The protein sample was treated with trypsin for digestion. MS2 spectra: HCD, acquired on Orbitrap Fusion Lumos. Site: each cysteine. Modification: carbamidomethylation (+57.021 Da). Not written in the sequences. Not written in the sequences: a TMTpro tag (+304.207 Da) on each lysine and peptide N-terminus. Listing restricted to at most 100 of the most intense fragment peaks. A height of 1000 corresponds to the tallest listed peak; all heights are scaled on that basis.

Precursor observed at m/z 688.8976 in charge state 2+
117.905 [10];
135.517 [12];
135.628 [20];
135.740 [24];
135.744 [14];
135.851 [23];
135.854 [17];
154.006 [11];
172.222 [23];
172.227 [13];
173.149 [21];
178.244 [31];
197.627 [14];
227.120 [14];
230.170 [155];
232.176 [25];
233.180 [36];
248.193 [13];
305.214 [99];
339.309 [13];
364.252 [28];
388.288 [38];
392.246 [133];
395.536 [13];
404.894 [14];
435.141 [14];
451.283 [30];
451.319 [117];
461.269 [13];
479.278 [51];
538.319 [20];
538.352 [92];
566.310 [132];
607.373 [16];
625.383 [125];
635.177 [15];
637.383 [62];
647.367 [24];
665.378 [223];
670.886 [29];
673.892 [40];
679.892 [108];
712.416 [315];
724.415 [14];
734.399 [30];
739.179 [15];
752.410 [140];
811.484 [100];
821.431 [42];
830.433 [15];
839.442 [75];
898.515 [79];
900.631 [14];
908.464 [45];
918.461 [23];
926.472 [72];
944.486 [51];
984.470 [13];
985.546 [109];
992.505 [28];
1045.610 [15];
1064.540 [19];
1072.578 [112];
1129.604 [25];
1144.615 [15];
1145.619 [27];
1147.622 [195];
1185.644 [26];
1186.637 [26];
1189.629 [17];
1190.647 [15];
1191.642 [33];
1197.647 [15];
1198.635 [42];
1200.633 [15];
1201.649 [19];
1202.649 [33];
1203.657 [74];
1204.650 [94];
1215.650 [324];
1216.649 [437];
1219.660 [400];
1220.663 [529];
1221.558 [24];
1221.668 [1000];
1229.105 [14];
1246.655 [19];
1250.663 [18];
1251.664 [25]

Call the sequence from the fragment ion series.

Neutral mass 1375.781 Da (precursor m/z 688.8976, 2+).

Starting from water plus a proton (19.018), the y series reads from the C-terminus:
y1 451.319: +432.301 = K(+304.21)
y2 538.352: +87.033 = S
y3 625.383: +87.031 = S
y4 712.416: +87.033 = S
y5 811.484: +99.068 = V
y6 898.515: +87.031 = S
y7 985.546: +87.031 = S
Going from the last y ion to the whole peptide (MH+): 391.24 = S with the terminal +304.21

From the N-terminus, the b series, with one proton (1.007) as its origin:
b1 392.246: +391.239 = S with the terminal +304.21
b2 479.278: +87.032 = S
b3 566.310: +87.032 = S
b4 665.378: +99.068 = V
b5 752.410: +87.032 = S
b6 839.442: +87.032 = S
b7 926.472: +87.030 = S
What remains between the final b ion and the whole peptide (MH+, less water)? 432.31 = K(+304.21)

The matched peptide is SSSVSSSK, calculated mass 1375.780 Da.

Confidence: 0.99
Assignments: 712.416 y4, 665.378 b4, 752.410 b5, 392.246 b1, 566.310 b3, 625.383 y3, 451.319 y1, 985.546 y7, 679.892 prec-H2O 2+, 811.484 y5, 305.214 whole tag, 538.352 y2, 898.515 y6, 839.442 b6, 926.472 b7, 637.383 a4, 479.278 b2, 908.464 b7-H2O, 821.431 b6-H2O, 734.399 b5-H2O, 451.283 a2, 364.252 a1, 647.367 b4-H2O, 538.319 a3, 607.373 y3-H2O, 724.415 a5, 461.269 b2-H2O